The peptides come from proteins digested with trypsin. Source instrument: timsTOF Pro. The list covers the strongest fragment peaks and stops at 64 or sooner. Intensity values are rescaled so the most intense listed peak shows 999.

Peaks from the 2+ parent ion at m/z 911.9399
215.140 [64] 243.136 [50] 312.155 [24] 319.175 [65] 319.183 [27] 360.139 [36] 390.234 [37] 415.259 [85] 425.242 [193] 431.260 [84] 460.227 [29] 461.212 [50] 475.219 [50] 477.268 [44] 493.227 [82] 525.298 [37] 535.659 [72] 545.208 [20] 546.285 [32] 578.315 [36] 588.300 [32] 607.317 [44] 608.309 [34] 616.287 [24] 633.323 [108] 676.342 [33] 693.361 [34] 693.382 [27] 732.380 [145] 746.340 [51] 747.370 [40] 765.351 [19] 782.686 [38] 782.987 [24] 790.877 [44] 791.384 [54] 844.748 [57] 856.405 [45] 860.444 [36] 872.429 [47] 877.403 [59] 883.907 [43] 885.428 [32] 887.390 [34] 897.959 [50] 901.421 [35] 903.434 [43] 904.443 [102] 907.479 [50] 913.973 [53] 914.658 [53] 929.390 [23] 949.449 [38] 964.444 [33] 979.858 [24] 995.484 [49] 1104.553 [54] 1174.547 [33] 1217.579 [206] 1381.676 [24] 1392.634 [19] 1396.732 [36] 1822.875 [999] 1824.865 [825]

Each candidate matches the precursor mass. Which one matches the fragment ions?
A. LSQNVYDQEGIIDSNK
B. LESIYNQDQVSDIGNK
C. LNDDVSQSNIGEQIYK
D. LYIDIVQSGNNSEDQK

B.

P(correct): 0.98
Interpreted peaks:
ion	m/z
a2	215.14
b2	243.14
b3-H2O	312.16
b4-H2O	425.24
y4	431.26
internal ESIY	493.23
y5	546.29
b5-H2O	588.30
y6-NH3	616.29
y6	633.32
y7	732.38
y13²⁺	747.37
y14²⁺	790.88
y14²⁺ 13C	791.38
y8	860.44
prec-NH3²⁺	903.43
y11	1217.58
b12	1392.63
prec	1822.88